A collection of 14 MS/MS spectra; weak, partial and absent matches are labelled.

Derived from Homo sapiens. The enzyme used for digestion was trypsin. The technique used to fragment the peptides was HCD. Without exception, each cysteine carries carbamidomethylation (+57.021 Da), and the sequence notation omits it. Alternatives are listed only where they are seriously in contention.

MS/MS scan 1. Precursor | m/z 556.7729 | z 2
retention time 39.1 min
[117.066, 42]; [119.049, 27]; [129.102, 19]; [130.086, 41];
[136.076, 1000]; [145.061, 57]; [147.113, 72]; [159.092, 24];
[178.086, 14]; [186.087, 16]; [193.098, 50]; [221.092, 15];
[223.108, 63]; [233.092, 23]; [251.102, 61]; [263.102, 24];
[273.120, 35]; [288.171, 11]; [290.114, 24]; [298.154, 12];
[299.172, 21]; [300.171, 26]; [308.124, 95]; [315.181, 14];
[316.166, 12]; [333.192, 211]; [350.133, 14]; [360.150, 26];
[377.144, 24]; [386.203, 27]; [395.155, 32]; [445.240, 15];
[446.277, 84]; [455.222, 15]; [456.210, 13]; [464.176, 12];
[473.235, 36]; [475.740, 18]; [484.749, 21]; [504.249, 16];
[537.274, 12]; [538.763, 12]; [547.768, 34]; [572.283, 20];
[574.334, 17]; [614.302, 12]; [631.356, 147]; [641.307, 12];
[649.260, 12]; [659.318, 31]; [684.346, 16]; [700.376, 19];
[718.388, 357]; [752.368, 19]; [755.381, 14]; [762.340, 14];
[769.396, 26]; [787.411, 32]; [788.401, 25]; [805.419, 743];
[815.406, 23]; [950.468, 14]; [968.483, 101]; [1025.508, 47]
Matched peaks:
ion	m/z
a2	117.066
y1-H2O	129.102
y1-NH3	130.086
immonium Y	136.076
b2	145.061
y1	147.113
immonium W	159.092
int GQ	186.087
int GY-CO	193.098
int GY	221.092
int YS-CO	223.108
int YS-H2O	233.092
int YS	251.102
int SGQ	273.120
b3-H2O	290.114
int GQL	299.172
int LW	300.171
b3	308.124
y2-H2O	315.181
y2-NH3	316.166
y2	333.192
int SSGQ	360.150
b4-H2O	377.144
int SGQL	386.203
b4	395.155
y3	446.277
b5-H2O	464.176
y8-H2O 2+	475.740
y8 2+	484.749
y9-H2O 2+	504.249
precursor-H2O 2+	547.768
y4	574.334
y5	631.356
b7-H2O	649.260
y6-H2O	700.376
y6	718.388
b8-H2O	762.340
y7-H2O	787.411
y7	805.419
y8-H2O	950.468
y8	968.483
y9	1025.508
ID: SGYSSGQLWK
P(correct): 0.99
Modified residues: none
Calculated monoisotopic mass: 1111.5298 Da
Protein: Uncharacterized protein C3orf20 (C3orf20, Q8ND61)
Neutral mass: 1111.531 Da

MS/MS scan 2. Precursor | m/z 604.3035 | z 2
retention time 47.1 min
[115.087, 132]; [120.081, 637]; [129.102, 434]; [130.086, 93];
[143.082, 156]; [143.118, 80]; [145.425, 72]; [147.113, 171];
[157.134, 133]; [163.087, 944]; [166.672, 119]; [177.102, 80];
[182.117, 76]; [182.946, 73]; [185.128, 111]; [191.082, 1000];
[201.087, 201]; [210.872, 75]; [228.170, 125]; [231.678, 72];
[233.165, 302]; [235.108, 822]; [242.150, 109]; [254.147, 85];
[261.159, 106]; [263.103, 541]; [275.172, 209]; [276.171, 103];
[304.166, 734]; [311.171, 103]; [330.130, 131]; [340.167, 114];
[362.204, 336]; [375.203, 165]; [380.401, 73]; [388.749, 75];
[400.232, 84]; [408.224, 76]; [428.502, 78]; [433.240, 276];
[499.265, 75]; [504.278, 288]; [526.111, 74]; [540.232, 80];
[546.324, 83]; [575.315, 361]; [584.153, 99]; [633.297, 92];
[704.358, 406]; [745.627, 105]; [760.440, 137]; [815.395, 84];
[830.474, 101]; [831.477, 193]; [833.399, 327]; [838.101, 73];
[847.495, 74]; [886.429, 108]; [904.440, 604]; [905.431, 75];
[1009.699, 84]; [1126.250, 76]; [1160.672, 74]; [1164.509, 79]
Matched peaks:
ion	m/z
int AA-CO	115.087
immonium F	120.081
y1-H2O	129.102
y1-NH3	130.086
int AA	143.082
y1	147.113
int IA-CO	157.134
a1	163.087
int IA	185.128
b1	191.082
int AE	201.087
y3	275.172
a2	276.171
b2	304.166
int AEE	330.130
y4	362.204
b3	375.203
y5	433.240
y6	504.278
y7	575.315
y8	704.358
y9-H2O	815.395
y9	833.399
y10-H2O	886.429
y10	904.440
ID: (+43.01)-FIAEEAAASGAK
P(correct): 0.99
Modified residues: carbamylation on the N-terminus
Calculated monoisotopic mass: 1206.5881 Da
Protein: Inositol monophosphatase 2 (IMPA2, O14732)
Neutral mass: 1206.592 Da

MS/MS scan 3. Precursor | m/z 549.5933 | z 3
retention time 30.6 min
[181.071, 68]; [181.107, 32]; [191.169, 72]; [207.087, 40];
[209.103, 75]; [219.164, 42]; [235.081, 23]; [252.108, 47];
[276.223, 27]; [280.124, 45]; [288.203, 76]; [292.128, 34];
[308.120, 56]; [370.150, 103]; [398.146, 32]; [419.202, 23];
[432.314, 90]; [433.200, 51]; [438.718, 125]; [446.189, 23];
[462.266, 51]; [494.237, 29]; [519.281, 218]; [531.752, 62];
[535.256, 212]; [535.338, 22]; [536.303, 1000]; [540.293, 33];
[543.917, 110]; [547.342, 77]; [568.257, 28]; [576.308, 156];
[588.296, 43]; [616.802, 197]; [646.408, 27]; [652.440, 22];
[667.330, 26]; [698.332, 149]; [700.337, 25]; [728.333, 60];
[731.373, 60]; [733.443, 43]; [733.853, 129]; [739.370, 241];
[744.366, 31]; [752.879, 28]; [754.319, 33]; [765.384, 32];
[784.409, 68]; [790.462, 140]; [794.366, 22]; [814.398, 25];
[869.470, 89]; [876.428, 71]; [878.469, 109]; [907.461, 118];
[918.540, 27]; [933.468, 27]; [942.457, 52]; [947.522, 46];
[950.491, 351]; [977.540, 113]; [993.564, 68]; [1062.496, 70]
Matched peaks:
ion	m/z
b1	181.071
b2	252.108
int AYG	292.128
y7 2+	438.718
y4	462.266
y8-H2O 2+	494.237
y9 2+	531.752
precursor-NH3 3+	543.917
y5	576.308
y10 2+	588.296
y11 2+	616.802
y12 2+	698.332
y13 2+	733.853
y6	739.370
y7	876.428
y9	1062.496
ID: (+43.01)-HAYGLGEHYNSVTR
P(correct): 0.99
Modified residues: carbamylation on the N-terminus
Calculated monoisotopic mass: 1645.7597 Da
Protein: Deubiquitinase OTUD6B (OTUD6B, Q8N6M0)
Neutral mass: 1645.758 Da

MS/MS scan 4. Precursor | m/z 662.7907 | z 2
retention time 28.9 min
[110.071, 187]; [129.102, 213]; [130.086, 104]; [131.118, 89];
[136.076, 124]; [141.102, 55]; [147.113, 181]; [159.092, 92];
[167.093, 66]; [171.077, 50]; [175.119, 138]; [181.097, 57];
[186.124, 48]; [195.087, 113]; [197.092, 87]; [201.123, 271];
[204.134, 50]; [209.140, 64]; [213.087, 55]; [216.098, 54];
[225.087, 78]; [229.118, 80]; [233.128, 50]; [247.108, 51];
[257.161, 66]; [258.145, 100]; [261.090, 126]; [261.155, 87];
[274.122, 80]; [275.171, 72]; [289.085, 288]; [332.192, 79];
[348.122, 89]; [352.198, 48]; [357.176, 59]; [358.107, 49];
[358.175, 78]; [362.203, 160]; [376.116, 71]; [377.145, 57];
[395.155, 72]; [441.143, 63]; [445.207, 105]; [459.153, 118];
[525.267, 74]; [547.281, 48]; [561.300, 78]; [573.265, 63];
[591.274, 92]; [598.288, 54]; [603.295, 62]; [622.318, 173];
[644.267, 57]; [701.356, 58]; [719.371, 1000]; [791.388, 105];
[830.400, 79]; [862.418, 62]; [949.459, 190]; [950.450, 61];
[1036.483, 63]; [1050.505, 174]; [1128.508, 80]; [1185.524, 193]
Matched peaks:
ion	m/z
y1-H2O	129.102
y1-NH3	130.086
immonium Y	136.076
y1	147.113
int SQ	216.098
y2-H2O	257.161
y2-NH3	258.145
a2	261.090
y2	275.171
b2	289.085
a3	348.122
b3-H2O	358.107
int PPY	358.175
y3	362.203
b3	376.116
int PPYS	445.207
b4-H2O	459.153
y4	525.267
int PPYSQ	573.265
y5	622.318
y6-H2O	701.356
y6	719.371
y7-H2O	830.400
y8	949.459
y9	1036.483
ID: (+42.01)-MDSTEPPYSQK
P(correct): 0.99
Modified residues: acetylation on the N-terminus
Calculated monoisotopic mass: 1323.5653 Da
Neutral mass: 1323.567 Da

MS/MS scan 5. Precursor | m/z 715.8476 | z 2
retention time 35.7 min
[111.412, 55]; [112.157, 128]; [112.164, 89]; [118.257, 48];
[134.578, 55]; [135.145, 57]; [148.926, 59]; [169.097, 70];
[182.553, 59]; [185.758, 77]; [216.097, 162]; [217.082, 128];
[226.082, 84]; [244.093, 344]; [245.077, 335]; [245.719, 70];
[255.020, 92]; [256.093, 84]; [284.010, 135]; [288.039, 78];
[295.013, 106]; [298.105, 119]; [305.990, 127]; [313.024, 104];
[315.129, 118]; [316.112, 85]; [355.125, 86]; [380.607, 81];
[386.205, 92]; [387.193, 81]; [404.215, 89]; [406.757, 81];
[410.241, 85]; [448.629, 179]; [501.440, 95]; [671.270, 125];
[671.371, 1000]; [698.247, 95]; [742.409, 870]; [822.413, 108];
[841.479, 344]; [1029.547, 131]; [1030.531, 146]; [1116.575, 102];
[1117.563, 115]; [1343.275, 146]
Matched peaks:
ion	m/z
int AP	169.097
a2	216.097
b2-H2O	226.082
b2	244.093
b3-NH3	298.105
b3	315.129
y3-H2O	386.205
y3	404.215
y6	671.371
y7	742.409
y8	841.479
y10	1029.547
y11	1116.575
ID: NEASGMVAPAVQEK
P(correct): 0.90
Modified residues: none
Calculated monoisotopic mass: 1429.6871 Da
Protein: Protein phosphatase 1 regulatory subunit 3B (PPP1R3B, Q86XI6)
Neutral mass: 1429.681 Da

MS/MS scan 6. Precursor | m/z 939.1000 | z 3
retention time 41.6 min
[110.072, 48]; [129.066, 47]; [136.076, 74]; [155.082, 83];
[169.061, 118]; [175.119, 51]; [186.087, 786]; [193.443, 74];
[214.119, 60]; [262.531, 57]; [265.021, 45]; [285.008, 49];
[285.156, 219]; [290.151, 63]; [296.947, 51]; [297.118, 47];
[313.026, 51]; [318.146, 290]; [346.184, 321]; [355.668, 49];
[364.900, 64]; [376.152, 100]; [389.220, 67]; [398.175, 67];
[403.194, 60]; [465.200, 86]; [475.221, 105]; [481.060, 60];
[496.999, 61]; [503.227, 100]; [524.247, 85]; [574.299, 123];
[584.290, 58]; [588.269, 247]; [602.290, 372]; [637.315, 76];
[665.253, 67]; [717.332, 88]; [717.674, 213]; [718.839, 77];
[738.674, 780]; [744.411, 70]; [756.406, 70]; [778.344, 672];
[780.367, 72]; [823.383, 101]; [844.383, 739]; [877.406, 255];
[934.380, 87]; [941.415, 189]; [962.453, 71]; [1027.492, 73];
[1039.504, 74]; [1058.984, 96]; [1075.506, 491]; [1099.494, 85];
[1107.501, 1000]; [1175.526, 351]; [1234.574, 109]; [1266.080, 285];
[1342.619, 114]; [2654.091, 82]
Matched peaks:
ion	m/z
immonium H	110.072
immonium Y	136.076
int PG	155.082
b2-NH3	169.061
y1	175.119
b2	186.087
b3	285.156
int PGY	318.146
y3	346.184
int PPSQN	524.247
a6	574.299
b6-H2O	584.290
y10 2+	588.269
b6	602.290
y7	778.344
y23 3+	844.383
y24 3+	877.406
y8	941.415
y19 2+	1058.984
y20-CH4SO 2+	1075.506
y20 2+	1107.501
y10	1175.526
y23 2+	1266.080
ID: GQVPGYPPSQNPGM(+15.99)TLPHYPYGDGNR
P(correct): 0.90
Modified residues: oxidation on M14
Calculated monoisotopic mass: 2814.2820 Da
Protein: BAG family molecular chaperone regulator 4 (BAG4, O95429)
Neutral mass: 2814.278 Da

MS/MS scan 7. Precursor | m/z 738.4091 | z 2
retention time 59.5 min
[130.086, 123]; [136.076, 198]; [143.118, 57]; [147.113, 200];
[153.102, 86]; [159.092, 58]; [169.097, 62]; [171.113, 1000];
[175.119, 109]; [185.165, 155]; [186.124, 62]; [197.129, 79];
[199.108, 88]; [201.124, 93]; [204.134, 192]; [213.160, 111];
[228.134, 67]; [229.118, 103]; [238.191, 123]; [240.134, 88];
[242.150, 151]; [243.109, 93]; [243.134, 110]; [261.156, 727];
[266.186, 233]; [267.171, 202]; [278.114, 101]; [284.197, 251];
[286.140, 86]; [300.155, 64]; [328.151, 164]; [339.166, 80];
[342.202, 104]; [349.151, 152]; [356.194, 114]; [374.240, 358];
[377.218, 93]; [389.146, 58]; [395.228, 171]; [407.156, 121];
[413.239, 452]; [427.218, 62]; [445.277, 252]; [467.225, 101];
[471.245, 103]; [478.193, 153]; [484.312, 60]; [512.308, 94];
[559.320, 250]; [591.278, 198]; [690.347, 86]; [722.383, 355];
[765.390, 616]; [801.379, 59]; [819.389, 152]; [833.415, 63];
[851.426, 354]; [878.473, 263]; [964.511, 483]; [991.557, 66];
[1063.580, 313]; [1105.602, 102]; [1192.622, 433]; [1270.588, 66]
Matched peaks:
ion	m/z
y1-NH3	130.086
immonium Y	136.076
int IG-CO	143.118
y1	147.113
int IG	171.113
int VL-CO	185.165
y2-H2O	186.124
int EV-CO	201.124
y2	204.134
int VL	213.160
int IGG	228.134
int EV	229.118
int AIG	242.150
int LE	243.134
y3	261.156
b2-H2O	266.186
b2-NH3	267.171
int YN	278.114
b2	284.197
int EVL	342.202
int YNA	349.151
int NAIG	356.194
y4	374.240
int EYN-H2O	389.146
b3-H2O	395.228
int EYN	407.156
b3	413.239
y5	445.277
int EVLE	471.245
int EYNA	478.193
a4	484.312
b4	512.308
y6	559.320
y7	722.383
y8-H2O	833.415
y8	851.426
y9	964.511
y10	1063.580
y11	1192.622
ID: (+42.01)-LKEVLEYNAIGGK
P(correct): 0.95
Modified residues: acetylation on the N-terminus
Calculated monoisotopic mass: 1474.8031 Da
Protein: Farnesyl pyrophosphate synthase (FDPS, P14324)
Neutral mass: 1474.804 Da

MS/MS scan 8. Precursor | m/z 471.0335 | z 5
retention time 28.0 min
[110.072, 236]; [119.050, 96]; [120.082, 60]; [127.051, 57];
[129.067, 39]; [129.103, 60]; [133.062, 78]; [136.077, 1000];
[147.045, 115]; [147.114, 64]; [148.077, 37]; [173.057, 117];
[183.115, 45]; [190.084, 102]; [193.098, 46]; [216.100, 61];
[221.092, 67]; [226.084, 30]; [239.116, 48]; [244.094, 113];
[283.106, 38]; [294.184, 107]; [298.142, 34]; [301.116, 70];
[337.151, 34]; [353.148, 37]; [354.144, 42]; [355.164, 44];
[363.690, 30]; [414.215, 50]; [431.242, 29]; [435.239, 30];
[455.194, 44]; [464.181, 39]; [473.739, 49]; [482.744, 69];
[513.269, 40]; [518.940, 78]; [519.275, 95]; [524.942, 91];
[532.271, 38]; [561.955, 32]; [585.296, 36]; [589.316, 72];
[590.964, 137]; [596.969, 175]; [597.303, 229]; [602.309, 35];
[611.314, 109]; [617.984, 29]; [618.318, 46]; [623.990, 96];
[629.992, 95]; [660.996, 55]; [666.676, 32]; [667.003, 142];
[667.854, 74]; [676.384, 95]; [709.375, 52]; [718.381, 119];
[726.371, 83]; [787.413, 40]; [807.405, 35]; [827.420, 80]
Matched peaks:
ion	m/z
immonium H	110.072
immonium F	120.082
y1-H2O	129.103
immonium Y	136.077
y1	147.114
int GN(+0.98)	173.057
a2	193.098
int N(+0.98)Q-CO	216.100
b2	221.092
int HT	239.116
int N(+0.98)Q	244.094
y2	294.184
int GN(+0.98)Q	301.116
int SEH	354.144
y6 2+	363.690
y7 2+	414.215
y3	431.242
int SEHT	455.194
b4	464.181
y8-H2O 2+	473.739
y8 2+	482.744
y14 3+	524.942
y5	589.316
y16 3+	596.969
y16 3+ iso1	597.303
y11-H2O 2+	602.309
y11 2+	611.314
y17 3+	629.992
y12 2+	667.854
y13-H2O 2+	709.375
y13 2+	718.381
y6	726.371
y7	827.420
ID: YGN(+0.98)QVSEHTLGTVHTHSAHFK
P(correct): 0.55
Runners-up: YGNQ(+0.98)VSEHTLGTVHTHSAHFK, probability 0.40
Protein: Amine oxidase [copper-containing] 3 (AOC3, Q16853)
Neutral mass: 2350.131 Da

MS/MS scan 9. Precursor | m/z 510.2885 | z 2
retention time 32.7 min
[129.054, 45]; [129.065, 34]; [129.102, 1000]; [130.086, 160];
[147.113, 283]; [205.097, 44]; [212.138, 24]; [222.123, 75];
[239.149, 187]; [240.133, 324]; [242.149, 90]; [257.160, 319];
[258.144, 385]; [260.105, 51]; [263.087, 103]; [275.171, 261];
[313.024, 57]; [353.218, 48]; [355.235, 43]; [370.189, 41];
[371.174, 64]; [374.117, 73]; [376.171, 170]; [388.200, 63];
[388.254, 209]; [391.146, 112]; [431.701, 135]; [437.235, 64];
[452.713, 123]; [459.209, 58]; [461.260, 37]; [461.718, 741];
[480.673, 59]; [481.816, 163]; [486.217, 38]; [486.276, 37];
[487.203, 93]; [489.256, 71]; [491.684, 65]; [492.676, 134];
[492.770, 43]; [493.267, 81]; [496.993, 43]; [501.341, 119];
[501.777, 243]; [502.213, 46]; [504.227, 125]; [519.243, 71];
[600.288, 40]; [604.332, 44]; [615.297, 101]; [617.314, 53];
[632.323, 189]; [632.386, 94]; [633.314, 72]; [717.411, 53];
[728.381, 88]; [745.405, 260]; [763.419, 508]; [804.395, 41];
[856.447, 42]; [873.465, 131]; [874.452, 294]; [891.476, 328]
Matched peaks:
ion	m/z
y1-H2O	129.102
y1-NH3	130.086
y1	147.113
b2-H2O	239.149
b2-NH3	240.133
int IQ	242.149
b2	257.160
y2-NH3	258.144
int QM	260.105
int MM	263.087
y2	275.171
int LIQ	355.235
b3-H2O	370.189
b3-NH3	371.174
int MML	376.171
b3	388.200
y3	388.254
int QMM	391.146
b7 2+	437.235
int MLIQ	486.276
int MMLI	489.256
y4	501.341
precursor-NH3 2+	501.777
b4-NH3	502.213
int QMML	504.227
b4	519.243
a5	604.332
b5-NH3	615.297
b5	632.323
a6	717.411
b6-NH3	728.381
b6	745.405
y6	763.419
b7-NH3	856.447
b7	873.465
y7-NH3	874.452
y7	891.476
ID: KQMMLIQK
P(correct): 0.99
Modified residues: none
Calculated monoisotopic mass: 1018.5667 Da
Protein: GRIP and coiled-coil domain-containing protein 2 (GCC2, Q8IWJ2)
Neutral mass: 1018.562 Da

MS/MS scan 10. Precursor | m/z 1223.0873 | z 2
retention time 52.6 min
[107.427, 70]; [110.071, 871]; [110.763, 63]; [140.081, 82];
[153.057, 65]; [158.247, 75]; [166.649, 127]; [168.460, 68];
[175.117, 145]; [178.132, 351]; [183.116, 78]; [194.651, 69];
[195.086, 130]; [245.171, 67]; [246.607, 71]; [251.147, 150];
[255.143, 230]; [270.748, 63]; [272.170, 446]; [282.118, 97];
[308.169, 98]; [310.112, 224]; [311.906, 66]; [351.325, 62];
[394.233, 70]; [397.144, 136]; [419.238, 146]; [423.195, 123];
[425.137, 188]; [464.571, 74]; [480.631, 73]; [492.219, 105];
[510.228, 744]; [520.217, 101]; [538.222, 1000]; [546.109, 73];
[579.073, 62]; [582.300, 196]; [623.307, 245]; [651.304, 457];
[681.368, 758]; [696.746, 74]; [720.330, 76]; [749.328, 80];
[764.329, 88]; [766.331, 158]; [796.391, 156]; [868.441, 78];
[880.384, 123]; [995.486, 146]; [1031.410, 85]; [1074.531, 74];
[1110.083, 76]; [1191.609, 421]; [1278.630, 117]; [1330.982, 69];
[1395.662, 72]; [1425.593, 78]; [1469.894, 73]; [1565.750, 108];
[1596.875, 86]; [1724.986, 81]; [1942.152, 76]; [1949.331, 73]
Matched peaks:
ion	m/z
immonium H	110.071
y1	175.117
int GH	195.086
int HL	251.147
y2-NH3	255.143
y2	272.170
int GHL	308.169
int DGH	310.112
y3	419.238
int DGHL	423.195
int DDGH	425.137
a5	510.228
b5-H2O	520.217
b5	538.222
y4	582.300
a6	623.307
b6	651.304
y5	681.368
b7	766.331
y6	796.391
y8	995.486
y10	1191.609
y11	1278.630
ID: LDDGHLN(+0.98)NSLSSPVQADVYFPR
P(correct): 0.90
Runners-up: LDDGHLNN(+0.98)SLSSPVQADVYFPR, probability 0.05
Modified residues: deamidation on N7
Calculated monoisotopic mass: 2444.1608 Da
Protein: Galectin-related protein (LGALSL, Q3ZCW2)
Neutral mass: 2444.160 Da

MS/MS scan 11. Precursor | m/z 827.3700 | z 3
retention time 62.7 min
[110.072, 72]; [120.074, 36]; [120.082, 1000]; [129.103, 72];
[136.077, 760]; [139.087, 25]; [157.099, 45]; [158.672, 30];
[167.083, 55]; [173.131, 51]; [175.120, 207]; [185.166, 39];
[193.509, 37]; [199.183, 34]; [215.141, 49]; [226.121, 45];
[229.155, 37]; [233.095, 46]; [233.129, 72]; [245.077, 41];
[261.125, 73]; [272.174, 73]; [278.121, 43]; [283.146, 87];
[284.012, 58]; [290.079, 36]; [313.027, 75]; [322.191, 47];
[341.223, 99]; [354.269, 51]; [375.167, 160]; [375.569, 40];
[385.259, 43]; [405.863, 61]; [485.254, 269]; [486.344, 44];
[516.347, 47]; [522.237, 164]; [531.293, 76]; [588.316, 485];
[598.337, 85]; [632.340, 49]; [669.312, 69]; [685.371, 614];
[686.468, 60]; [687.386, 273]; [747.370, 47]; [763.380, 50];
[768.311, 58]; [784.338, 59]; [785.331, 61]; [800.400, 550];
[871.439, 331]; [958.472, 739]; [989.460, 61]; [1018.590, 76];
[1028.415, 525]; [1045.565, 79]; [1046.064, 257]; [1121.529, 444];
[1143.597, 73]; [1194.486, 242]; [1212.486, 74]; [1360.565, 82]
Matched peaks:
ion	m/z
immonium F	120.082
immonium Y	136.077
y1	175.120
a2	233.129
int DE	245.077
b2	261.125
y2	322.191
b3	375.167
y3	485.254
b4	522.237
y4	598.337
b5	669.312
y5	685.371
b6	784.338
y6	800.400
y7	871.439
y8	958.472
b8	1028.415
y9	1121.529
b10-H2O	1194.486
b10	1212.486
ID: PYNFFDEDPSFYSADSIYFR
P(correct): 0.99
Modified residues: none
Calculated monoisotopic mass: 2479.0645 Da
Protein: Amine oxidase [copper-containing] 3 (AOC3, Q16853)
Neutral mass: 2479.088 Da

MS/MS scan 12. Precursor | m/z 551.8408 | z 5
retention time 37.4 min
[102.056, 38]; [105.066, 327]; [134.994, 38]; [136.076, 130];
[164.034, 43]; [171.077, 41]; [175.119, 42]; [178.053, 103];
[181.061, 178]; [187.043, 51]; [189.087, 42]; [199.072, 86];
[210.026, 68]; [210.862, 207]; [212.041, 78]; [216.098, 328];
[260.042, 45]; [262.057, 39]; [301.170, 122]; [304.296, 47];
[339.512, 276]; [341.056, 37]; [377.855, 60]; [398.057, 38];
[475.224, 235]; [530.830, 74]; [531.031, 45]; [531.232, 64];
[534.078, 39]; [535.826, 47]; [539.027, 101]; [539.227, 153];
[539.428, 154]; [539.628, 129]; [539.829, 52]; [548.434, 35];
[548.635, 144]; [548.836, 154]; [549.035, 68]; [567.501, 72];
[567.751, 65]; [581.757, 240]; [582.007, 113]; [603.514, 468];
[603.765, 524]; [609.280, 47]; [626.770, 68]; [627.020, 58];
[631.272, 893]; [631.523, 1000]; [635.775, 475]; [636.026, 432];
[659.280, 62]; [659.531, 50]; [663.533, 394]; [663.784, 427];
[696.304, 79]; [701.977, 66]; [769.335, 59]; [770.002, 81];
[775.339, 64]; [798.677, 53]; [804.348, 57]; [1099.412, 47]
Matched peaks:
ion	m/z
immonium E	102.056
immonium Y	136.076
y1	175.119
b2-NH3	199.072
b2	216.098
y7 3+	301.170
y8 3+	339.512
y9 3+	377.855
y11 3+	475.224
precursor-NH3 5+	548.434
y14 3+	609.280
y16 3+	701.977
y18 3+	775.339
y19 3+	804.348
ID: SQESGYYDRMDYEDDRLRDGER
P(correct): 0.90
Modified residues: none
Calculated monoisotopic mass: 2754.1576 Da
Protein: Matrin-3 (MATR3, P43243)
Neutral mass: 2754.168 Da

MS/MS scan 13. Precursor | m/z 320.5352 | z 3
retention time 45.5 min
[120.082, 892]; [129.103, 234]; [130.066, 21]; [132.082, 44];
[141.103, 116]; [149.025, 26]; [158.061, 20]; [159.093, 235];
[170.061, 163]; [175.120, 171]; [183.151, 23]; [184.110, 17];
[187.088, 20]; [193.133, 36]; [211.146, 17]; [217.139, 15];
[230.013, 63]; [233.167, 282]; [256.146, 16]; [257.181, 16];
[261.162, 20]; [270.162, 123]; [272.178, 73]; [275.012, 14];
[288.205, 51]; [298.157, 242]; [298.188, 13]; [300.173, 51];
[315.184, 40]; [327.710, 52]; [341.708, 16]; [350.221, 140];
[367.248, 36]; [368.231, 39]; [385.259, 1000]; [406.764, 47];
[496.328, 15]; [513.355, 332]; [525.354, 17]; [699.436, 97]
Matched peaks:
ion	m/z
immonium F	120.082
immonium W	159.093
y1	175.120
int PL-CO	183.151
y3 2+	193.133
int PL	211.146
a2	233.167
y4 2+	257.181
b2	261.162
int IW-CO	272.178
y2	288.205
int IW	300.173
int WK	315.184
y5-NH3 2+	341.708
y5 2+	350.221
y3-H2O	367.248
y3-NH3	368.231
y3	385.259
y6 2+	406.764
y4-NH3	496.328
y4	513.355
y5	699.436
ID: FIWKPLR
P(correct): 0.99
Modified residues: none
Calculated monoisotopic mass: 958.5753 Da
Protein: GPI ethanolamine phosphate transferase 2, catalytic subunit (PIGG, Q5H8A4)
Neutral mass: 958.584 Da

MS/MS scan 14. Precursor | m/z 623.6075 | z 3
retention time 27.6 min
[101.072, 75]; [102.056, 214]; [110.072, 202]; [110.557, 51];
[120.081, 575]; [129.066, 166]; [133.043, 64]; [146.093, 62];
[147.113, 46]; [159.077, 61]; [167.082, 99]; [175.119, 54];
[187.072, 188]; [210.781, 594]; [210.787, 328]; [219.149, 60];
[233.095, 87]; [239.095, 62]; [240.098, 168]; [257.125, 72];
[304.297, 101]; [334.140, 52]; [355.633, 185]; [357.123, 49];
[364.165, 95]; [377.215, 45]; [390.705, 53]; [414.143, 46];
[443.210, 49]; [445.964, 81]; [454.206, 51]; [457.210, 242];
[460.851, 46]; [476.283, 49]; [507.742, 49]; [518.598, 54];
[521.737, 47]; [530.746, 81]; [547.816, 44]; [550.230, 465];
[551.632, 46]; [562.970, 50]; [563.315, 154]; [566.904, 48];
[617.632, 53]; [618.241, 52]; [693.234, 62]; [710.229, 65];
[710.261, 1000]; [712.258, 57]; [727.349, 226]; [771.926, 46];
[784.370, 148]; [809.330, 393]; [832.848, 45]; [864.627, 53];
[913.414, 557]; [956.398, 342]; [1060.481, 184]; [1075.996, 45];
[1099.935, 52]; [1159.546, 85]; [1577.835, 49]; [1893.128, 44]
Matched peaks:
ion	m/z
a1	101.072
immonium E	102.056
immonium F	120.081
int GA	129.066
immonium C(cam)	133.043
y1	147.113
int GE-CO	159.077
int GE	187.072
int GAGA	257.125
int GEF	334.140
y6 2+	355.633
y3	364.165
b10 2+	457.210
b11-H2O 2+	521.737
b11 2+	530.746
y5	550.230
y6-NH3	693.234
y6	710.261
b8	727.349
b9	784.370
y7	809.330
b10	913.414
y8	956.398
b11	1060.481
b12	1159.546
ID: QRGAGAGEGEFVCGECGK
P(correct): 0.90
Modified residues: only the fixed ones
Calculated monoisotopic mass: 1867.7941 Da
Protein: Zinc finger protein 74 (ZNF74, Q16587)
Neutral mass: 1867.801 Da